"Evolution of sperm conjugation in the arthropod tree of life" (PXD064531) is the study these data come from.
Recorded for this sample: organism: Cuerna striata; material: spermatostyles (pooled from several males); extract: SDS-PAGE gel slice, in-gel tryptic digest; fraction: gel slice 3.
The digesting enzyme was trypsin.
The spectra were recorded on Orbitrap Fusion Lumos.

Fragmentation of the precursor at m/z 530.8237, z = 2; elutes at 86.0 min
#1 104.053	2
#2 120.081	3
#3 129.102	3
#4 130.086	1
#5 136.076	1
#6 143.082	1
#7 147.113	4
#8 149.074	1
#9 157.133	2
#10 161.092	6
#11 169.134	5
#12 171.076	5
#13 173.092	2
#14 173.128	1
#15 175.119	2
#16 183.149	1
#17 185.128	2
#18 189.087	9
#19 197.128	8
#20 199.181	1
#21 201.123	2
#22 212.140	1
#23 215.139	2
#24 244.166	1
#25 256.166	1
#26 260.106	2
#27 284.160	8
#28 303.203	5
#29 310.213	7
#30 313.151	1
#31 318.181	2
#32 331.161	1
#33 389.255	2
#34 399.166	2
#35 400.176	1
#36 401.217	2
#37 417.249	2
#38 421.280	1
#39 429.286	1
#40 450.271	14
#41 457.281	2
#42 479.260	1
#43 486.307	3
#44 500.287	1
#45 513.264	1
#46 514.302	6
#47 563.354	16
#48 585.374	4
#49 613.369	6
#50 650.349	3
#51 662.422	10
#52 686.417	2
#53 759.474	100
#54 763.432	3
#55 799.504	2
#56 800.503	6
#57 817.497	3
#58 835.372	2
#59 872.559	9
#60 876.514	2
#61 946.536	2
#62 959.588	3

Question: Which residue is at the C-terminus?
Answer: That is lysine (K).

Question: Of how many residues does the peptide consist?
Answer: 10 amino acid residues.

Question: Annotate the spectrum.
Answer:
147.113 y1
303.203 y3
450.271 y4
563.354 y5
662.422 y6
759.474 y7
872.559 y8
959.588 y9
189.087 b2
129.102 y1-H2O
130.086 y1-NH3
171.076 b2-H2O
284.160 b3-H2O
161.092 a2
169.134 int(PV-CO)
173.128 int(SL-CO)
197.128 int(PV)
201.123 int(SL)
310.213 int(LPV)
318.181 int(IFG)
417.249 int(VIFG)
457.281 int(PVIF)
514.302 int(PVIFG)
613.369 int(PVIFGV)
120.081 imm. F

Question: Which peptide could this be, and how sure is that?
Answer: TSLPVIFGVK [very strong]

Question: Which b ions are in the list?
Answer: b2.

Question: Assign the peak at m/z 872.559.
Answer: m/z 872.559, ion y8, the last 8 residues (LPVIFGVK), charge 1+.

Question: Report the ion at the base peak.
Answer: m/z 759.474 is assigned as y7, that is, the last 7 residues (PVIFGVK), charge 1+.